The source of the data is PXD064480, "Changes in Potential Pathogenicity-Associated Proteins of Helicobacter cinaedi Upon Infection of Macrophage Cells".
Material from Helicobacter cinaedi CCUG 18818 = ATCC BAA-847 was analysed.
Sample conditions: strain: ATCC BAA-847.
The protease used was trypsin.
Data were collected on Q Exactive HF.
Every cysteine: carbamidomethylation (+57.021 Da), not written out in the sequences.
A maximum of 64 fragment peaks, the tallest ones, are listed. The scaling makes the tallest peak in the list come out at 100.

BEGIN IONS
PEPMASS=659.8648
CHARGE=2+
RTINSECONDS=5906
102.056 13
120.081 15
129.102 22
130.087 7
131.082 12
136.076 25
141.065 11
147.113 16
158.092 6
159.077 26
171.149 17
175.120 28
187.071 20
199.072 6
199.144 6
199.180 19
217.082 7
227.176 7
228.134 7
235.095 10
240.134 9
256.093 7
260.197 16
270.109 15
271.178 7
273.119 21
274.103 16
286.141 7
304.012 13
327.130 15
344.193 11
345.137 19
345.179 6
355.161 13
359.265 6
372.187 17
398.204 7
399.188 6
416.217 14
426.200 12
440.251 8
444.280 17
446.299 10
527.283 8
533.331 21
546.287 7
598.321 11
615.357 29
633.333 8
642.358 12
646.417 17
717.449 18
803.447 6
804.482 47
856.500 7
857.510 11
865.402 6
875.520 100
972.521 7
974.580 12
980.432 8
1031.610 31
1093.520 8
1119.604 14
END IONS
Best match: ASEGVASAISSVLK (prob. 99%)
Precursor error: +0.8 ppm | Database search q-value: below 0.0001 | Protein: Phosphate acyltransferase (plsX, A0AAI8QHS0) | Species: Helicobacter cinaedi | Observed mass: 1317.715 Da | Stretches of unproven order: A1-S2
Peak annotations: 147.113: y1, 260.197: y2, 359.265: y3, 446.299: y4, 533.331: y5, 646.417: y6, 717.449: y7, 804.482: y8, 875.520: y9, 974.580: y10, 1031.610: y11, 159.077: b2, 345.137: b4, 129.102: y1-H2O, 130.087: y1-NH3, 857.510: y9-H2O, 141.065: b2-H2O, 270.109: b3-H2O, 327.130: b4-H2O, 426.200: b5-H2O, 131.082: a2, 187.071: internal EG, 199.072: internal SE-H2O, 217.082: internal SE, 228.134: internal GVA, 256.093: internal SEG-H2O, 274.103: internal SEG, 286.141: internal EGV, 102.056: immonium E